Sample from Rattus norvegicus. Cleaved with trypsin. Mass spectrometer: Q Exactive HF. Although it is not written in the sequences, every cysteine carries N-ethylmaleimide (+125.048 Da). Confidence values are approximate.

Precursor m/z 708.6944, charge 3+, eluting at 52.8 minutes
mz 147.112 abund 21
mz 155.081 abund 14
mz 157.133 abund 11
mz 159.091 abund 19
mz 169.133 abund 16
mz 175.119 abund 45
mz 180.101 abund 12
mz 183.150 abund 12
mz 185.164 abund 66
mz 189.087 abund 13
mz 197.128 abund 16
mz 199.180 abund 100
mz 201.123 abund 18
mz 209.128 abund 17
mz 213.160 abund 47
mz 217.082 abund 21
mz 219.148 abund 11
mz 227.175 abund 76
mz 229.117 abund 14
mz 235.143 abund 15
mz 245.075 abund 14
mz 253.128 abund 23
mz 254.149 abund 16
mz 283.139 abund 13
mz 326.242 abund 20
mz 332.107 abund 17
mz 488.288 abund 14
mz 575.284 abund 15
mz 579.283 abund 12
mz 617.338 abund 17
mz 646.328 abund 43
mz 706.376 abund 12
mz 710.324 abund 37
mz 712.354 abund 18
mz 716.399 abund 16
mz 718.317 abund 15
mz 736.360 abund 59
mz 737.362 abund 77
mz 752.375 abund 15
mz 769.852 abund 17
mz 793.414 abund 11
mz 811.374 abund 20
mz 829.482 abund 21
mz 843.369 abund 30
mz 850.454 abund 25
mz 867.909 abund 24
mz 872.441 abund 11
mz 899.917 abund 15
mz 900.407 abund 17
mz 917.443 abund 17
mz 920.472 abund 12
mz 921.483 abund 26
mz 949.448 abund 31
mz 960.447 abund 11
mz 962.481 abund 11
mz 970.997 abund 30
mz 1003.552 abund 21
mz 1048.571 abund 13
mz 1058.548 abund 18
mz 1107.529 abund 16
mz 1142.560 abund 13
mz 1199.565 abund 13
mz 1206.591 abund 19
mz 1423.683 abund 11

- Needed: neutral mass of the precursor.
  Result 2123.061 Da; calc: (m/z − 1.00728) × 3.

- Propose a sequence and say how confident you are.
  IIVIM[+15.9949]DSYDNDLVERGQK (confidence 99%)

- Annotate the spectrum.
  a2 at 199.180 | b2 at 227.175 | y16^2 at 949.448 | y14^2 at 843.369 | y15-CH4SO^2 at 867.909 | y7 at 829.482 | y1 at 147.112 | y14-CH4SO^2 at 811.374 | b3 at 326.242 | y9 at 1058.548 | y12^2 at 712.354 | y16-CH4SO^2 at 917.443 | y13^2 at 769.852 | y5 at 617.338 | y6 at 716.399 | y15^2 at 899.917 | y4 at 488.288 | y12 at 1423.683